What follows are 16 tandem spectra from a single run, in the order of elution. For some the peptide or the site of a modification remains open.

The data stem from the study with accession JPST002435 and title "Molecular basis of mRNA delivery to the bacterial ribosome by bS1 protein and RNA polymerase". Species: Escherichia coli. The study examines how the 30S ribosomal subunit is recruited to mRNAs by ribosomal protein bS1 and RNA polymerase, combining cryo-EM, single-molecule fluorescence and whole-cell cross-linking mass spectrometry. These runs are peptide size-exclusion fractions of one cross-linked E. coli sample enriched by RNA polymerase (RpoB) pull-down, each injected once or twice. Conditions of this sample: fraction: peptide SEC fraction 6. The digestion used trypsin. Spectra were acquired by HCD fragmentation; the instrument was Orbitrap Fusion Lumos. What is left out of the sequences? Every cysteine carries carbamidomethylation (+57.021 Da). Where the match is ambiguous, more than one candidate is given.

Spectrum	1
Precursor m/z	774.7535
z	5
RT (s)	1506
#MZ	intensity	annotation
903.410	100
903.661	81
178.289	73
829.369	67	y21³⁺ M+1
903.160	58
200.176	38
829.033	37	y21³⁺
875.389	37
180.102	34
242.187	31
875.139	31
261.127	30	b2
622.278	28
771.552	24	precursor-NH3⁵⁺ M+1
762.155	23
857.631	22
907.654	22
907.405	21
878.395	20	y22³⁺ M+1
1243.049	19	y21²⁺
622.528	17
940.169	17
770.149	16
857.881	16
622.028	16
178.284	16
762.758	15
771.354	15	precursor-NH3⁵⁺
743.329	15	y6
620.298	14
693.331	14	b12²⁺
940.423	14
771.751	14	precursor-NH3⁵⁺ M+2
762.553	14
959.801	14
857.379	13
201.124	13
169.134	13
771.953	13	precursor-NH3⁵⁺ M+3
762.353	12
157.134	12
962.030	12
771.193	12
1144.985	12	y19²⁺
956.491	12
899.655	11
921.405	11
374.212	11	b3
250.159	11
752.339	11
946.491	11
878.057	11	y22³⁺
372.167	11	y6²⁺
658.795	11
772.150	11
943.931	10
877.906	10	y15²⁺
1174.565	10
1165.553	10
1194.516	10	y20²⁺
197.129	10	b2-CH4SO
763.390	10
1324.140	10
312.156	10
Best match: LM[Oxidation]LANGQHEVEFPVDQCMNFHADNLSLHENGMR, probability 0.90

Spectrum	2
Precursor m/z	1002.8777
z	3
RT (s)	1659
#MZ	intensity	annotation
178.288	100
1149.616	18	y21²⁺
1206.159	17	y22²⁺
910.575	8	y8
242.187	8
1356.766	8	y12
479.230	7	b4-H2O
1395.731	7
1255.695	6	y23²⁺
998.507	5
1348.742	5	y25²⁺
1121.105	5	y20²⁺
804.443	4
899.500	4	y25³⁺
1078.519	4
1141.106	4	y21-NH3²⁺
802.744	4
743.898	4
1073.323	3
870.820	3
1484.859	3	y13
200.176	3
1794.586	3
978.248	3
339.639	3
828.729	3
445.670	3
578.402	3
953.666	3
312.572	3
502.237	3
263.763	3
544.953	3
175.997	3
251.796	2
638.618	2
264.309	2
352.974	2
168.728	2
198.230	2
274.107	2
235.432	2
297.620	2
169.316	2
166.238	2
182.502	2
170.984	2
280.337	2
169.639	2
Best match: YFSVVIGGDDVQNKKPHPDPLLLVAER, probability 0.90

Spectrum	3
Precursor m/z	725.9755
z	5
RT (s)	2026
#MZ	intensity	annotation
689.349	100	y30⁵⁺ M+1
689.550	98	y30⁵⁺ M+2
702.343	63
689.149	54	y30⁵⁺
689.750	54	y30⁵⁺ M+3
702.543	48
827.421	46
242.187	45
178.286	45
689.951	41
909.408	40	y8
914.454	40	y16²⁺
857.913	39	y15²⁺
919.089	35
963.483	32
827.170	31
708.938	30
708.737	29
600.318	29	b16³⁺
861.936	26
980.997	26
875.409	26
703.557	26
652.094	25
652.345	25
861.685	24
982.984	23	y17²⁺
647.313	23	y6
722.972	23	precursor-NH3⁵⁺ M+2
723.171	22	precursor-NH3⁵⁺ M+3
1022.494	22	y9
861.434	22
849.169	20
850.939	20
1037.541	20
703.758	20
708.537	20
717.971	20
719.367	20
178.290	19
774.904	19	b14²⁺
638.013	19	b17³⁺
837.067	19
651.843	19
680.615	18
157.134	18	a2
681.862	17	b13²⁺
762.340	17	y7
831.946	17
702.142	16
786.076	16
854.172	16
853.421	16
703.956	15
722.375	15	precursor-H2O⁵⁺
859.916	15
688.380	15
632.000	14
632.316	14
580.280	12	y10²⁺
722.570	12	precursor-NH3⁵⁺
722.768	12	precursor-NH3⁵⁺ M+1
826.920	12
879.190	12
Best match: LAHQERPTAGSTLWLHLAENQLHLFDGETGQR, probability 0.90

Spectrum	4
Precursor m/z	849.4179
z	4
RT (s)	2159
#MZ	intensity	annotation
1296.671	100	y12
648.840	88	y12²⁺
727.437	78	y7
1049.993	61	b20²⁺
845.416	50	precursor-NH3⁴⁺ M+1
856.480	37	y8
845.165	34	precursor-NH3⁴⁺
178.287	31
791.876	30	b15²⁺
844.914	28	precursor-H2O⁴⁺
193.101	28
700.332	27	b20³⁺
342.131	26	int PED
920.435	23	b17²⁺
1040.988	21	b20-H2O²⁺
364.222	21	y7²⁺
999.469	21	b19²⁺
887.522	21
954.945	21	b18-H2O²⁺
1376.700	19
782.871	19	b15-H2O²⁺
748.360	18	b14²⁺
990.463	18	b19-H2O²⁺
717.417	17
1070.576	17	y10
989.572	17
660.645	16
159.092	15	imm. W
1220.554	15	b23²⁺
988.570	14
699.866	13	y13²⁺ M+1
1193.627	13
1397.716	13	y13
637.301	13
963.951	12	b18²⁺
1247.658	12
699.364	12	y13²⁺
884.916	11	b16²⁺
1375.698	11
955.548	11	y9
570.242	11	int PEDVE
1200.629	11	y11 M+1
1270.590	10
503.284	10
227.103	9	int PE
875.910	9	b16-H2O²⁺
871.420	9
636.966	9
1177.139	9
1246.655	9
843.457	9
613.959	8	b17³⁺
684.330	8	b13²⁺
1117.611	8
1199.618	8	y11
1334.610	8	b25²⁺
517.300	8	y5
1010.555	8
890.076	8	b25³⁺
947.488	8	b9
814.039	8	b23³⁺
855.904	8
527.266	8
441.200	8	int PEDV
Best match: LNAFHAHGVYGEAQSWASATPEDVEPLADALK, probability 0.90

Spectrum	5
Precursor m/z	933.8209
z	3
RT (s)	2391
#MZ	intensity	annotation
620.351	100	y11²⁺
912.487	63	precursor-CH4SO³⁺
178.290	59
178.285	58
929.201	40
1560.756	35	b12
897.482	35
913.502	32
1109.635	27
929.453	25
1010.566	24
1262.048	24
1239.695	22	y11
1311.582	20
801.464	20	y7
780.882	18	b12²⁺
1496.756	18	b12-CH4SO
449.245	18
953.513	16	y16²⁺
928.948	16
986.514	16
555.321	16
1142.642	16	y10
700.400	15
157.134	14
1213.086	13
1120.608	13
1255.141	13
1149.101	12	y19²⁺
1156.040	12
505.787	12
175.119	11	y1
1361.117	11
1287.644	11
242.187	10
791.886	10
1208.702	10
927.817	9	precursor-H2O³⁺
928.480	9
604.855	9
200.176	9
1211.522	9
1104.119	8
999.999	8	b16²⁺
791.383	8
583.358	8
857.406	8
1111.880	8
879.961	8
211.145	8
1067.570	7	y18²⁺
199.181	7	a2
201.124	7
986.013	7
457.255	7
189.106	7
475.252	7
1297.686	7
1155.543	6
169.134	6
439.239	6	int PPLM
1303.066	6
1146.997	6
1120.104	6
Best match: IIM[Oxidation]EYLDERFPHPPLMPVYPVAR, probability 0.90

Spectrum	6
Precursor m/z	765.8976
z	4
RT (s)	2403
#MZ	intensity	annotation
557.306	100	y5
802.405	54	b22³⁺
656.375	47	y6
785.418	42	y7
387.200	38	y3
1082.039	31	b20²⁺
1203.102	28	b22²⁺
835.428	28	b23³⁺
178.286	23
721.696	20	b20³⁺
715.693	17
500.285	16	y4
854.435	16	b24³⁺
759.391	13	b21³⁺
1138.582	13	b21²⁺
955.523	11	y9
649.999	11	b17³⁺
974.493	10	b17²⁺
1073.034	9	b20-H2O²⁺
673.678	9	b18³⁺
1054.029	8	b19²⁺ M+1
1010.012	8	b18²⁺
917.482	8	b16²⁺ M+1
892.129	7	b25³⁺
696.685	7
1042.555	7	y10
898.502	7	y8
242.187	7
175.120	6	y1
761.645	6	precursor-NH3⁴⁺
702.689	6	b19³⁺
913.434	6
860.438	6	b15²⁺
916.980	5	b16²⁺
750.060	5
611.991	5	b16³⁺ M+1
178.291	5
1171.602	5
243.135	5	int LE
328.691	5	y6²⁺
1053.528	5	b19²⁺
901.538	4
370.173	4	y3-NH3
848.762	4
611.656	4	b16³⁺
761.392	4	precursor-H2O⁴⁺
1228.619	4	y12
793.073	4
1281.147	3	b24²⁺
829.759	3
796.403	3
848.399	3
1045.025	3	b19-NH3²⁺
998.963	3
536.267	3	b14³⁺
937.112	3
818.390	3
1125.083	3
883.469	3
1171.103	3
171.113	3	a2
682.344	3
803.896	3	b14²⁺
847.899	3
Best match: TPVM[Oxidation]DALWANRPHTLIDASGLEVGLPDR, probability 0.90

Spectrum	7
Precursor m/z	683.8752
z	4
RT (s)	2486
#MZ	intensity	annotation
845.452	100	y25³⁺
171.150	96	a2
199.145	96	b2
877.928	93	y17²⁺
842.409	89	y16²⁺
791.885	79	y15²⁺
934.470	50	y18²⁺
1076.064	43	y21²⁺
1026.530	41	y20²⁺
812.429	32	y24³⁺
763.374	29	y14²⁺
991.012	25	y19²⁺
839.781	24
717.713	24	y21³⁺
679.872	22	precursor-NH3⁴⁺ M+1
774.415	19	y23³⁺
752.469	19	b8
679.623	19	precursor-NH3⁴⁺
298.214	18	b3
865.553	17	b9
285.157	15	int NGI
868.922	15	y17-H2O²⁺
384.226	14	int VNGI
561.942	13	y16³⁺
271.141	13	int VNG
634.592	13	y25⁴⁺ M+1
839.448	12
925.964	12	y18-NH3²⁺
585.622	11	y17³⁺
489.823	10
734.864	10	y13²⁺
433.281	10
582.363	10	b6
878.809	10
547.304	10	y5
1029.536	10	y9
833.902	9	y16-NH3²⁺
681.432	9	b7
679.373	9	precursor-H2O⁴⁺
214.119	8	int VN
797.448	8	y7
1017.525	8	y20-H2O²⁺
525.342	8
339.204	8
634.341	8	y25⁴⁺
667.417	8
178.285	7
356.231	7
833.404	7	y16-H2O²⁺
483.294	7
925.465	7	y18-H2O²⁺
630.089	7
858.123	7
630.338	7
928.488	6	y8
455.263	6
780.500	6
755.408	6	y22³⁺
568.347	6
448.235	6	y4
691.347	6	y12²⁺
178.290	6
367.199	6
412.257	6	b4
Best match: VVVNGIVALLATGGSTNHTMHLVAMAR, probability 0.99

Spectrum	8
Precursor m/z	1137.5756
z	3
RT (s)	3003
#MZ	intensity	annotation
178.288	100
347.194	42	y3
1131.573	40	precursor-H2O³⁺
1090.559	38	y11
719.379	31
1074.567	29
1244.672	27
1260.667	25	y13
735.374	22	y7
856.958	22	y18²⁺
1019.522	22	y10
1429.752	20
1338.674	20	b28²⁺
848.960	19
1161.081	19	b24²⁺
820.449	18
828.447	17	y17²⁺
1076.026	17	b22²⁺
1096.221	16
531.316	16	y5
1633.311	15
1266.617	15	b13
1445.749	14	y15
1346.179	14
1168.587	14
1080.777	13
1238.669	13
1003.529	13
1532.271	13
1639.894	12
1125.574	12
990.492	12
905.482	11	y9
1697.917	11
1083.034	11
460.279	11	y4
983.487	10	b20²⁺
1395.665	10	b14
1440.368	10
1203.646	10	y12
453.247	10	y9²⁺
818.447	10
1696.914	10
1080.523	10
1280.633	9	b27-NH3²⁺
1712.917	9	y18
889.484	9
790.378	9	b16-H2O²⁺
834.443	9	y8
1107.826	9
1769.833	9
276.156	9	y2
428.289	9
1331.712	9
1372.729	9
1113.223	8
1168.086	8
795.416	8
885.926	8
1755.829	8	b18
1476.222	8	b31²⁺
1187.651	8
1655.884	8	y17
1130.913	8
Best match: TPGHPEVGYTAGVETTTGPLGQGIANAVGM[Oxidation]AIAEK, probability 0.90

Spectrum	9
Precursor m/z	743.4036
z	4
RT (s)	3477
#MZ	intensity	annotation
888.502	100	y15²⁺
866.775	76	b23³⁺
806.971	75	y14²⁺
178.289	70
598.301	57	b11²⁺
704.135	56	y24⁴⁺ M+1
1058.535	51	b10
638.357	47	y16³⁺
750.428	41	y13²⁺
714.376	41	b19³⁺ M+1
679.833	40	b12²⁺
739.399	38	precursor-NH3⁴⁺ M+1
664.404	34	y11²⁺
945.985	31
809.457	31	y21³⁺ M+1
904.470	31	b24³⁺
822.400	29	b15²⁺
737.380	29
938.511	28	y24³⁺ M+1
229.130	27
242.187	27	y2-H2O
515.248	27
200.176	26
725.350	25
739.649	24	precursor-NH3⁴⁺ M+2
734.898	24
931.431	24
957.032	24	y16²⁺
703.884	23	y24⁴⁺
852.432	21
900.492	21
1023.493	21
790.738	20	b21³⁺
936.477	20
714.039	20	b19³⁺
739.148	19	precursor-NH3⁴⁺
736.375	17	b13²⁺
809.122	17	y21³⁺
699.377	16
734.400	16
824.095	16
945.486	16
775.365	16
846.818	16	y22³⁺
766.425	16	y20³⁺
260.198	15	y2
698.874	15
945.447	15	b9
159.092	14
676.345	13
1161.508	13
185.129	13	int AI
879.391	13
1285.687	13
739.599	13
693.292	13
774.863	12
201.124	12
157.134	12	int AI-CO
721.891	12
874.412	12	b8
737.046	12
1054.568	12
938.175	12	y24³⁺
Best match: SANCLKAEAIHYIGDLVQRTEVELLK, probability 0.99

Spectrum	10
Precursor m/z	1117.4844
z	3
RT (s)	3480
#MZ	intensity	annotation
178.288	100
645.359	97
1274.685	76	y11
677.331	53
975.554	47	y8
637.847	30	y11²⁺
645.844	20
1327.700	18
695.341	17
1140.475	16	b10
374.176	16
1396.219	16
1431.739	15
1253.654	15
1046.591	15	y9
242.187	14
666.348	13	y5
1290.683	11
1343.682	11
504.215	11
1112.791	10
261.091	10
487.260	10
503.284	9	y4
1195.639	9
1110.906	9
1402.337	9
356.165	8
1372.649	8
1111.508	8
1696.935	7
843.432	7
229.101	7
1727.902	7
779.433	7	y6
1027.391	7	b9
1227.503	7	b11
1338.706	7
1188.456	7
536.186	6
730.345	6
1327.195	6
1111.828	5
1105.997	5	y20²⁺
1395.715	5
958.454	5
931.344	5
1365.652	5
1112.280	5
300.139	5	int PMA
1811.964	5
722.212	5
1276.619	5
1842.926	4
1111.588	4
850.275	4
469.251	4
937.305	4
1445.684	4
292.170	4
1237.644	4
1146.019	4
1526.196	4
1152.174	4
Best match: MAAQDM[Oxidation]TFDLSSDDDSDSQPMAPVLYLQDK, probability 0.70; or M[Oxidation]AAQDMTFDLSSDDDSDSQPMAPVLYLQDK, probability 0.20

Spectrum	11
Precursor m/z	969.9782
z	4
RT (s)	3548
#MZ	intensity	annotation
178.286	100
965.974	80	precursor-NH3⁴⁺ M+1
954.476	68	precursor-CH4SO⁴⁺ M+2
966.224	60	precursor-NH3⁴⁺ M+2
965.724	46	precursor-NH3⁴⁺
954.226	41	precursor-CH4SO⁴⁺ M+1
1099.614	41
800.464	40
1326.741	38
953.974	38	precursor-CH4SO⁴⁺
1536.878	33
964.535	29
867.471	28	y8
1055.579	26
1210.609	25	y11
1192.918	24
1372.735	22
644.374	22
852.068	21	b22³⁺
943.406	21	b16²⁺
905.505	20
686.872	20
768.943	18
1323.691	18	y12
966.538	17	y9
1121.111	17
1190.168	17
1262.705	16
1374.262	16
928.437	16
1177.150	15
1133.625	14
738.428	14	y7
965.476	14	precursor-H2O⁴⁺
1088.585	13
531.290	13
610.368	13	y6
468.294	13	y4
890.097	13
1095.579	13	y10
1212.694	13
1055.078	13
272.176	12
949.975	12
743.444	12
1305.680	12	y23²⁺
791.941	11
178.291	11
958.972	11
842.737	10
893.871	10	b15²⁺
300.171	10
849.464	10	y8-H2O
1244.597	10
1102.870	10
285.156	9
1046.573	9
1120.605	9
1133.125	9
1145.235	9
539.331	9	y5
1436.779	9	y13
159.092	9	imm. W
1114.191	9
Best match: MSM[Oxidation]GHEVVGHWFNEEVKENLALLDEVEQAAHALK, probability 0.55; or M[Oxidation]SMGHEVVGHWFNEEVKENLALLDEVEQAAHALK, probability 0.35

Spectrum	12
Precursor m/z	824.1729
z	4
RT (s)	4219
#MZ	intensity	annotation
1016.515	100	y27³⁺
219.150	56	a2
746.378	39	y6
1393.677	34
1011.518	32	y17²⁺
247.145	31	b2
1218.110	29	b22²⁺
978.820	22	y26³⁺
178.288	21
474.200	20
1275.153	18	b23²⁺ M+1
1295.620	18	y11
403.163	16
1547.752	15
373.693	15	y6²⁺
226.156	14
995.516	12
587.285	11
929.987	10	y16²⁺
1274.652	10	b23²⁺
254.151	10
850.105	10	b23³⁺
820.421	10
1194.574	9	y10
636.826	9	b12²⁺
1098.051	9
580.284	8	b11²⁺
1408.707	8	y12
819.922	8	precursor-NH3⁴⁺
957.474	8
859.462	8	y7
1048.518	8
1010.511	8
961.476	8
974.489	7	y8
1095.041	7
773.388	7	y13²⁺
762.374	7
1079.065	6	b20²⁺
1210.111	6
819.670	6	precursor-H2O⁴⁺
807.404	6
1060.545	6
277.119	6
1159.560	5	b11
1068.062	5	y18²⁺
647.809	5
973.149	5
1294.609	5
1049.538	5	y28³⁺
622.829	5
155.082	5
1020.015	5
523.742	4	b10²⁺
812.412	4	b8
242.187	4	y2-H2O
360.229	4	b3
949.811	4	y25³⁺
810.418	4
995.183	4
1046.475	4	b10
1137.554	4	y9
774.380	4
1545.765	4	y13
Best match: FVLSNGHGSM[Oxidation]LIYSLLHLTGYDLPMEELK, probability 0.99

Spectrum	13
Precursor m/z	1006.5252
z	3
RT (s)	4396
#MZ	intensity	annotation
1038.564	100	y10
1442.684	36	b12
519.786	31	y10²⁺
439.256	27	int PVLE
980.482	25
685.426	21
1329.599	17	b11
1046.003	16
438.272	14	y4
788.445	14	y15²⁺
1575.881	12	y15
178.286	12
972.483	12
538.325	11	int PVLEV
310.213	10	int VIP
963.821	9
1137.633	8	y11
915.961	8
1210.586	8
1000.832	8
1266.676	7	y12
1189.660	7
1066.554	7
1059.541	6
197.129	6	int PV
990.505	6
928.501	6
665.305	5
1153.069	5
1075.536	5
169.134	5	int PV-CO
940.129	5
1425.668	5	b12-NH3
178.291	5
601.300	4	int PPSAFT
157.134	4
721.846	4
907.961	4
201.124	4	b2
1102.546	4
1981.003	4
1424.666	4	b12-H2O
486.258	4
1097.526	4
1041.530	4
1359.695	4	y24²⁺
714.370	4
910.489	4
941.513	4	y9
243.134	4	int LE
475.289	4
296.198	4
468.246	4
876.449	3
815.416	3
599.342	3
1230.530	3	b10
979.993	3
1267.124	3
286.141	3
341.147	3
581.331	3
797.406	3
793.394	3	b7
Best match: LSVMAQYYCNVIPVLEVPPSAFTPPPK, probability 0.90

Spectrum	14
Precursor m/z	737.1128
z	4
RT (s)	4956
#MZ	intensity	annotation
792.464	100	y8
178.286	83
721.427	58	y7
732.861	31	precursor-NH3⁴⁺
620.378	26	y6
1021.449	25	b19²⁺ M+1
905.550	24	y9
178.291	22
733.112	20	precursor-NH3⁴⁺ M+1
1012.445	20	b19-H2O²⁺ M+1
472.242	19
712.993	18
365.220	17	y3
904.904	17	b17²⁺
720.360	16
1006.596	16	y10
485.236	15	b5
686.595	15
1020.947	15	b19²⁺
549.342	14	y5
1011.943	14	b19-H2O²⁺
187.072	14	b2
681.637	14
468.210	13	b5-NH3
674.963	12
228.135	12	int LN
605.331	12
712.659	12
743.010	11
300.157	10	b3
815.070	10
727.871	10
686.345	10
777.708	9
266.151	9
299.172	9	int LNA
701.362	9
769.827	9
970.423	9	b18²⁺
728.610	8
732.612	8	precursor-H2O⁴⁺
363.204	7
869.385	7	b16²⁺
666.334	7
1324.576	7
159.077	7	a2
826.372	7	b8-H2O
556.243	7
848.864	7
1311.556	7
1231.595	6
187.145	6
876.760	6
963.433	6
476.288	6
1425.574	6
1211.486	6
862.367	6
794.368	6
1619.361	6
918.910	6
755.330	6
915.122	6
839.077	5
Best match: GELNAIDMDMNHIPDAAMTIATAALFAK, probability 0.90

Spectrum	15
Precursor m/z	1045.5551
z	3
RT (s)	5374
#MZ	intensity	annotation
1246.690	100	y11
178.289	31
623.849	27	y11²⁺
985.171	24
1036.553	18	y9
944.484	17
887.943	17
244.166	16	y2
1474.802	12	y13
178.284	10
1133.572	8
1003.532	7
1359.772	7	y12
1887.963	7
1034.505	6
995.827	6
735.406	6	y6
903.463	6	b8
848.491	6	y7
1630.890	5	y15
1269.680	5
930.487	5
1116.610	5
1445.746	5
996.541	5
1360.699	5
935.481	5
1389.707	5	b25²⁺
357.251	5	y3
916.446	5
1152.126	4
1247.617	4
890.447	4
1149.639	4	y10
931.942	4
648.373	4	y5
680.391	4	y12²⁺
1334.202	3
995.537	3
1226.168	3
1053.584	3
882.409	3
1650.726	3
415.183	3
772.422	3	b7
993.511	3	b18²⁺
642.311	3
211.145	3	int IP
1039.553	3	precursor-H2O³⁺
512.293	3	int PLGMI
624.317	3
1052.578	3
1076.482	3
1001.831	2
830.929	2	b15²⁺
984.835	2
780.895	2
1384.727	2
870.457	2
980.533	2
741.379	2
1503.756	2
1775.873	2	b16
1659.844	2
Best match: IKNSVETMM[Oxidation]VNLQGVDIPLGMISQYLPK, probability 0.85

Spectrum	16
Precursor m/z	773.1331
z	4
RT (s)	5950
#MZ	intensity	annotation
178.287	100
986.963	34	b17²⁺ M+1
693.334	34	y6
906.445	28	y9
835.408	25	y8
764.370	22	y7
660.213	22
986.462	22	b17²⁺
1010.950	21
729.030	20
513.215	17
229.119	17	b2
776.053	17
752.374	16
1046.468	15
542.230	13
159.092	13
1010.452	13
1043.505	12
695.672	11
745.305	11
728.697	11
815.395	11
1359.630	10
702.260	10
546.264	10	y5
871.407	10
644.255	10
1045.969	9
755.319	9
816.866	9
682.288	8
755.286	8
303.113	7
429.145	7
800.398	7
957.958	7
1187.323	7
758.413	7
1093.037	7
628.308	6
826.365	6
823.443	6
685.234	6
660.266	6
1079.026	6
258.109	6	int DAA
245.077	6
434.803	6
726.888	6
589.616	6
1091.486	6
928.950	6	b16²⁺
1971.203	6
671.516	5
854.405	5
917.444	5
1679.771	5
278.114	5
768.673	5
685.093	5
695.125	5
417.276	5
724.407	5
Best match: VEIDPSLLEDDKEMLEDLVAAAFNDAAR, probability 0.90